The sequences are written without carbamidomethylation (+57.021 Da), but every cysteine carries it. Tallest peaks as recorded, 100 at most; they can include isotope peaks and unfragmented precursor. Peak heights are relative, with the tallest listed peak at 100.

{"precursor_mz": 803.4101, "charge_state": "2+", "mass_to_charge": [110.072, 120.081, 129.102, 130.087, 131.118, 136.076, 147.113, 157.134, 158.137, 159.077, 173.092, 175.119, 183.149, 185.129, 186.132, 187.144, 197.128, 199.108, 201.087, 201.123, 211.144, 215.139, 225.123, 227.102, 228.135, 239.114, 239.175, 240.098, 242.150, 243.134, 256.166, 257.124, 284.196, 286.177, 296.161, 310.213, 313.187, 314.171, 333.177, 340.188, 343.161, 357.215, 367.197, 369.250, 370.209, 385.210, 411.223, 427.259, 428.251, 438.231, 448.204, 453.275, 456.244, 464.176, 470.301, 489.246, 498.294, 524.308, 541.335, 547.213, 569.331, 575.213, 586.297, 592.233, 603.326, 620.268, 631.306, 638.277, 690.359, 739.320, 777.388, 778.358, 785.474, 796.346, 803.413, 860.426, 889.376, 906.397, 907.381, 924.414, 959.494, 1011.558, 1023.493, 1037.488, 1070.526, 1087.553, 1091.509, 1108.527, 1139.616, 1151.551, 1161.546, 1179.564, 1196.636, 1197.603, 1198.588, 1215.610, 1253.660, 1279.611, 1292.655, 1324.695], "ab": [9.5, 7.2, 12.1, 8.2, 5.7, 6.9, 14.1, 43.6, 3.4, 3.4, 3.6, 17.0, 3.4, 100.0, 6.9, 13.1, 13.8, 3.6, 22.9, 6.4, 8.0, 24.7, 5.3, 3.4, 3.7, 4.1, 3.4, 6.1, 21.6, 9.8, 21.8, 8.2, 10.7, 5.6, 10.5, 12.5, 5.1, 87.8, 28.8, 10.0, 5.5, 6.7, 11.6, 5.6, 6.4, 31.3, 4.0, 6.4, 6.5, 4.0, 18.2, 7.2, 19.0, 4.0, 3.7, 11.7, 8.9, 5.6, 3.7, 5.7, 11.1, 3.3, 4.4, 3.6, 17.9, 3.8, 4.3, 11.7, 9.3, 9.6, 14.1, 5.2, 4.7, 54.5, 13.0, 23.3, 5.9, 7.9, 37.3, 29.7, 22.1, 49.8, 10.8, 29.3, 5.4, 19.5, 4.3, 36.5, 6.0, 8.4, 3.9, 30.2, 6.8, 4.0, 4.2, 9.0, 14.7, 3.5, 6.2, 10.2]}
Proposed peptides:
* IAELAALQGTW(+3.99)DGEK	90%
Mods: oxidation to kynurenine on W11; Formula: C70H112N18O25; Calculated mass: 1604.8046 Da; Precursor mass error: +0.7 ppm; Intensity explained: 61%; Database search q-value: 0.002; Stretches of unproven order: I1-A2, G13-E14
Assignments: 129.10 is y1-18 | 130.09 is y1-17 | 147.11 is y1 | 157.13 is a2 | 158.14 is a2 13C | 159.08 is int(GT) | 173.09 is int(AE-28) | 185.13 is b2 | 186.13 is b2 13C | 201.09 is int(AE) | 215.14 is int(EL-28) | 225.12 is int(EL-18) | 242.15 is int(LQ) | 243.13 is int(EL) | 256.17 is int(LAA) | 286.18 is a3 | 296.16 is b3-18 | 313.19 is int(ALQ) | 314.17 is b3 | 333.18 is y3 | 369.25 is int(LAAL) | 370.21 is int(ALQG) | 385.21 is int(AELA) | 427.26 is b4 | 448.20 is y4 | 464.18 is int(GTW(+3.99)D) | 470.30 is a5 | 498.29 is b5 | 541.34 is a6 | 569.33 is b6 | 620.27 is y5-18 | 638.28 is y5 | 739.32 is y6 | 796.35 is y7 | 803.41 is parent^2 | 906.40 is y8-18 | 907.38 is y8-17 | 924.41 is y8 | 1037.49 is y9 | 1091.51 is y10-17 | 1108.53 is y10 | 1161.55 is y11-18 | 1179.56 is y11 | 1292.66 is y12

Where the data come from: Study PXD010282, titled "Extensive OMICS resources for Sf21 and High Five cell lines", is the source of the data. Species in the dataset: Spodoptera frugiperda and Trichoplusia ni. Recorded for this sample: strain: Sf21; material: cells; extract: tryptic peptides, high pH reversed-phase prefractionated; method: MaxQuant Andromeda peak list, HCD FTMS. Proteins were proteolysed with trypsin. Fragment peaks have been charge-reduced to 1+ wherever their charge could be determined.